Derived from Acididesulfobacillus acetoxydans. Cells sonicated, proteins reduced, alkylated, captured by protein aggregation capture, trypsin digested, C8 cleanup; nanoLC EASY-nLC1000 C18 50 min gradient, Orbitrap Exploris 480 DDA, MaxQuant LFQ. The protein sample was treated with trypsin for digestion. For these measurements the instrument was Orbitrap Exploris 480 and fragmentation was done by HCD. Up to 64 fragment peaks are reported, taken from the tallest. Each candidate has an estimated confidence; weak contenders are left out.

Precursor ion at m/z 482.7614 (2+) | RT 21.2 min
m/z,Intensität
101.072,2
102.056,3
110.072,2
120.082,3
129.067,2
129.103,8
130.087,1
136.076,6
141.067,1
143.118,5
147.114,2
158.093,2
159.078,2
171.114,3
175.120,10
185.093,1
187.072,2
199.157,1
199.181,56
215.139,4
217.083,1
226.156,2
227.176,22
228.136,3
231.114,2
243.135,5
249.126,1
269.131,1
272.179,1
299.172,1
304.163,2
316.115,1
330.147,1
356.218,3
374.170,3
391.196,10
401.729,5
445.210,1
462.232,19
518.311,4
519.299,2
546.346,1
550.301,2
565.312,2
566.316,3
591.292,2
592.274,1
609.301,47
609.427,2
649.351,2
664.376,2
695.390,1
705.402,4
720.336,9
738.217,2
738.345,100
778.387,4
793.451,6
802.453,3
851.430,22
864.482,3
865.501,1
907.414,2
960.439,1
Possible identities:
- LLEFASER, 99%
Modified residues: none
Elemental formula: C43H69N11O14
Precursor error: +5.9 ppm
Share of listed intensity explained: 76%
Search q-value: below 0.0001
Protein match: Formiminotransferase-cyclodeaminase protein (DEACI_0866, A0A8S0WLW6)
Residues: 61-68
Taxon: Acididesulfobacillus acetoxydans
Stretches of unproven order: none
Fragment annotation:
102.056 → imm. E
120.082 → imm. F
141.067 → internal AS-H2O
158.093 → y1-NH3
159.078 → internal AS
175.120 → y1
199.181 → a2
215.139 → internal LE-CO
217.083 → internal SE
227.176 → b2
243.135 → internal LE
304.163 → y2
356.218 → b3
374.170 → y3-NH3
391.196 → y3
445.210 → y4-NH3
462.232 → y4
591.292 → y5-H2O
592.274 → y5-NH3
609.301 → y5
720.336 → y6-H2O
738.345 → y6
851.430 → y7
Probably mixed in: VAGAVGFSVR, charge 2, m/z 481.78; its peaks: b2 171.114, b3 228.136, b4 299.172, y5 565.312, y6 664.376